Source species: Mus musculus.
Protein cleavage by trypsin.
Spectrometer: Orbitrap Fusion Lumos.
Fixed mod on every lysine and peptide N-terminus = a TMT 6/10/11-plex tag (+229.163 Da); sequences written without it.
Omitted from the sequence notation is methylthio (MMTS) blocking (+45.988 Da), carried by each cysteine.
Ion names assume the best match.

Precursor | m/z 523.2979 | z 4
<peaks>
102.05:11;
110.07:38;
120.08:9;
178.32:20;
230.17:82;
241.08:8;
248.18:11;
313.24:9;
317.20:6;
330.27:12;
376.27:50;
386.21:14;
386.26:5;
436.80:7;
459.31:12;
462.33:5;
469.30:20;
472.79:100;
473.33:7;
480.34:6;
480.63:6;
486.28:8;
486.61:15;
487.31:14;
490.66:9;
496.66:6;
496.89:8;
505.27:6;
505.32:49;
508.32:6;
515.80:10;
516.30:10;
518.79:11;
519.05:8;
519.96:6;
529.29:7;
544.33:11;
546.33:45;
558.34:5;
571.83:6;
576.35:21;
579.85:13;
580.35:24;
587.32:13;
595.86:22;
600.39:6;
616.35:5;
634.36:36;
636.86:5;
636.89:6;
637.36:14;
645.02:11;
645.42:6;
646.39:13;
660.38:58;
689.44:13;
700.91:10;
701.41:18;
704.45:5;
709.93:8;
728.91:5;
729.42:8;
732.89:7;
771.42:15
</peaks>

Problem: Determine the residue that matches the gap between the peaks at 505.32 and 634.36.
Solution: They sit 129.04 apart, and that matches glutamate (E) (residue mass 129.04).

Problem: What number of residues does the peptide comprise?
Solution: Length: 11 residues.

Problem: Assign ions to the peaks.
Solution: 376.27 y1 +K, 505.32 y2 +E, 634.36 y3 +E, 771.42 y4 +H, 386.21 y4(2+), 587.32 b3 +VEE, 546.33 b5(2+) +FK, 595.86 b6(2+) +V, 660.38 b7(2+) +E, 728.91 b8(2+) +H, 486.28 b8(3+), 529.29 b9(3+) +E, 487.31 y2-H2O, 616.35 y3-H2O, 518.79 p-H2O(4+), 519.05 p-NH3(4+), 102.05 imm. E, 110.07 imm. H, 120.08 imm. F, 230.17 cleaved tag, 729.42 b8(2+) M+1

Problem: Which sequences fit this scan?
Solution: VEEFKVEHEEK (confidence 0.99)